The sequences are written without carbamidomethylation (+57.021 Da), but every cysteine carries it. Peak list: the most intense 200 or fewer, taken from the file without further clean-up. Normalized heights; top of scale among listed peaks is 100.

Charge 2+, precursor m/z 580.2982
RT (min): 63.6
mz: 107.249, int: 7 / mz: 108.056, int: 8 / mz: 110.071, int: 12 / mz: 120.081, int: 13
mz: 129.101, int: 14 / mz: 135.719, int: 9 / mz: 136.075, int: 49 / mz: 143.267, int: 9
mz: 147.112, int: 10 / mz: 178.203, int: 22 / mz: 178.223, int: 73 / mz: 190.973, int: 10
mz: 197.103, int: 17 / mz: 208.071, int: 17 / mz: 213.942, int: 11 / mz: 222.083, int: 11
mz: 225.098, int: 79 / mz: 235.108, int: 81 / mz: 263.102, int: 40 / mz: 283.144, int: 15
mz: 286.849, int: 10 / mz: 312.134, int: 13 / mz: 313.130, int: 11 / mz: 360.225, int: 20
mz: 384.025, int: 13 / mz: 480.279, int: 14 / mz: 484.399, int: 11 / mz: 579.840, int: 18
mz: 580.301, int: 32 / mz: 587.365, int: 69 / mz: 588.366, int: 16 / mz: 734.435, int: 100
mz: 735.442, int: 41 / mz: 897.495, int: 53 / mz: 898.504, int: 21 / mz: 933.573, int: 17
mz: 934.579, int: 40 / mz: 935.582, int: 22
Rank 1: DFYFGK[+114.0429]LR 0.90
Theoretical neutral mass: 1158.5822 Da
Precursor mass error: -0.3 ppm
Intensity explained: 50%
Cleavages seen: 3 of 7
Neutral mass: 1158.582 Da
Residues whose order the peaks leave open: D1-F2, G5-R8
Ion assignments:
120.081,immonium F
136.075,immonium Y
235.108,a2
263.102,b2
580.301,precursor(2+)
587.365,y4
588.366,y4 13C
734.435,y5
735.442,y5 13C
897.495,y6
898.504,y6 13C

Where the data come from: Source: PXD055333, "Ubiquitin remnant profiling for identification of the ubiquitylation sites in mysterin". The sample comes from Homo sapiens. Recorded for this sample: strain: HEK293T; material: cells; genotype: mysterin RING finger and RZ finger mutant (H4014N/H4509A) overexpression; extract: K-ε-GG ubiquitin remnant peptide enrichment. The sample was digested using trypsin. MS2 spectra: HCD, acquired on Orbitrap Fusion Lumos.